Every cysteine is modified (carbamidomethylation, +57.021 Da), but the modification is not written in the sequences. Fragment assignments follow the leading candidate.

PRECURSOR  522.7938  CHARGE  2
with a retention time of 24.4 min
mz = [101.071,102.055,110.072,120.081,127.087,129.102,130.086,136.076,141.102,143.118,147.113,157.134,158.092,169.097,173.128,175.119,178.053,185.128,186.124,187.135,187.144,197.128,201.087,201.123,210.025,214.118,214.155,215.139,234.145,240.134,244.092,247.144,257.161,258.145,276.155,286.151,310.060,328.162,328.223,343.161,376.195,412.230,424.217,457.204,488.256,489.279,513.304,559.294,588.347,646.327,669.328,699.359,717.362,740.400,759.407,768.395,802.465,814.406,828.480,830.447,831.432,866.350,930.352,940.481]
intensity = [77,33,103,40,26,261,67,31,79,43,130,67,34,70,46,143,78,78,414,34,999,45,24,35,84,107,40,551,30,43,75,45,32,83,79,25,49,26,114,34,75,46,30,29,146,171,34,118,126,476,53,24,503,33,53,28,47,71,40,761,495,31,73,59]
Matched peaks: 101.071 imm(Q) | 157.134 internal-LA-CO | 158.092 y1-NH3+ | 175.119 y1+ | 185.128 internal-LA | 187.144 a2+ | 197.128 b2-H2O+ | 215.139 b2+ | 286.151 y2-NH3+ | 328.223 b3+ | 488.256 y4+ | 559.294 y5+ | 646.327 y6+ | 699.359 y7-H2O+ | 717.362 y7+ | 830.447 y8+
Ranking:
- TILASAGQQR, probability 99%
Modified residues: none; Formula: C43H77N15O15; Error: +0.7 ppm; Explained intensity: 53%; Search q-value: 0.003; Protein: COP9 signalosome complex subunit 4 (COPS4, A7Y521); Species: Sus scrofa; Precursor neutral mass: 1043.573 Da; Specificity: one end was not made by the enzyme

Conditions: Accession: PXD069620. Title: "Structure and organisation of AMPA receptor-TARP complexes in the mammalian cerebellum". Species: Sus scrofa domesticus. Sample conditions: material: cerebellar synaptosome AMPA receptor complexes; treatment: GluA4 nanobody (Nb74) pull-down. Cleavage enzyme: trypsin. The mass spectrometer used was Q Exactive Plus, with HCD as the fragmentation method.